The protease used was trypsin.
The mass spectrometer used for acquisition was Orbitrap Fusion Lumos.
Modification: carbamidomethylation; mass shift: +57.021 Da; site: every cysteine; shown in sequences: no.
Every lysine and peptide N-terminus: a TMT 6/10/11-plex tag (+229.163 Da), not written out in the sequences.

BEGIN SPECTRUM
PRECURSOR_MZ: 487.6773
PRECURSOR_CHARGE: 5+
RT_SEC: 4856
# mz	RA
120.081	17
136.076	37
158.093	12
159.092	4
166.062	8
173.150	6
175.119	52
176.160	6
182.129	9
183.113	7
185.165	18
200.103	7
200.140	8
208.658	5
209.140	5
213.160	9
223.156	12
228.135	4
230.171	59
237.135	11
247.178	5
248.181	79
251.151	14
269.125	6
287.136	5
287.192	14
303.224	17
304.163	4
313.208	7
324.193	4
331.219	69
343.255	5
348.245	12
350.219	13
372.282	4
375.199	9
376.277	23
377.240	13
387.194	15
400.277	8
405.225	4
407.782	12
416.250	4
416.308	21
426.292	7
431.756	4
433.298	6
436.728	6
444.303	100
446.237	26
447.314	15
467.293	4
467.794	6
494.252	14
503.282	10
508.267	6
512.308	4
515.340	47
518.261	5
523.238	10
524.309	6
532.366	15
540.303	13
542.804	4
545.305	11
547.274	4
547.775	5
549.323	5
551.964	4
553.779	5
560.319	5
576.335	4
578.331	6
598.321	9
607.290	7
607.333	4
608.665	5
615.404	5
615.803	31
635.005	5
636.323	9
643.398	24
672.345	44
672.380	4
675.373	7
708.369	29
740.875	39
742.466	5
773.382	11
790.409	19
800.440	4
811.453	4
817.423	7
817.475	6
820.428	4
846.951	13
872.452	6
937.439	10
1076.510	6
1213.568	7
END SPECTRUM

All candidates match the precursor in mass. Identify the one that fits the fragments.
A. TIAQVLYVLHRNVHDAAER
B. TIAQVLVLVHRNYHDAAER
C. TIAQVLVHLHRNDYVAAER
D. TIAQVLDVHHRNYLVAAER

Option: C; peptide: TIAQVLVHLHRNDYVAAER. Count of matched b and y ions: 11 for A, 13 for B, 20 for C and 13 for D.

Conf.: 0.99
Matched peaks:
175.119	y1
304.163	y2
375.199	y3
446.237	y4
545.305	y5
708.369	y6
937.439	y8
547.274	y9++
615.803	y10++
672.345	y11++
740.875	y12++
494.252	y12+++
790.409	y13++
846.951	y14++
331.219	b1
444.303	b2
515.340	b3
643.398	b4
742.466	b5
576.335	b13+++
158.093	y1-NH3
287.136	y2-NH3
1076.510	y9-NH3
1213.568	y10-NH3
607.290	y10-NH3++
426.292	b2-H2O
303.224	a1
416.308	a2
615.404	a4
185.165	int(VL-CO)
200.103	int(AQ)
200.140	int(QV-CO)
209.140	int(VH-CO)
213.160	int(VL)
223.156	int(HL-CO)
228.135	int(QV)
237.135	int(VH)
251.151	int(HL)
350.219	int(LVH)
523.238	int(HRND)
136.076	Y immonium
230.171	cleaved tag
547.775	y9++ M+1